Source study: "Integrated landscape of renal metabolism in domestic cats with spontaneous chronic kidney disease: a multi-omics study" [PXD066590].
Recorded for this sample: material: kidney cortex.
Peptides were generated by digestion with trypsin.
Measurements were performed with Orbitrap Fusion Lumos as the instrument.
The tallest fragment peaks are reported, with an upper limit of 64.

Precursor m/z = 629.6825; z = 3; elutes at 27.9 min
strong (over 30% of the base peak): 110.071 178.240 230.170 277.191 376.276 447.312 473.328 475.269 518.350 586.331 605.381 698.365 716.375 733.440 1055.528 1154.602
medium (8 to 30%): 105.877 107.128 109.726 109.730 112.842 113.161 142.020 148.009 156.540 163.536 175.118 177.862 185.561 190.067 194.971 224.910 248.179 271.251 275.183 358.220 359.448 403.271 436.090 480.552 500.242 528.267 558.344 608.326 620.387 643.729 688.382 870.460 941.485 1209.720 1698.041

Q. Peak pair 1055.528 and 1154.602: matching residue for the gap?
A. The two peaks differ by 99.074; this matches valine (V), residue mass 99.068.

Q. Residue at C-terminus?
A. Lysine, K.

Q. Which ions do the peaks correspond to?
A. cleaved tag 230.170 | y_5-H2O(2+) 358.220 | y_1 376.276 | y_2 447.312 | b_3 475.269 | y_3 518.350 | y_11(2+) 586.331 | y_4 605.381 | a_6 688.382 | b_6-H2O 698.365 | b_6 716.375 | y_5 733.440 | b_8 870.460 | b_9 941.485 | b_11 1055.528 | b_12 1154.602

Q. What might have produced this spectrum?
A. [+229.1629]-TGSPGSPGAGGVQSAAK[+229.1629] (0.99)

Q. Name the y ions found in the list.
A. y1, y2, y3, y4, y5 and y11.

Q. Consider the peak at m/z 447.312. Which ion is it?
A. The signal at m/z 447.312 is annotated y_2: the last 2 residues (AK), charge 1+.

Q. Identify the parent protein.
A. Dynein light intermediate chain (DYNC1LI2, A0ABI7W4X0), residues 441 to 457.

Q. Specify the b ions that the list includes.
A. b3, b6, b8, b9, b11 and b12.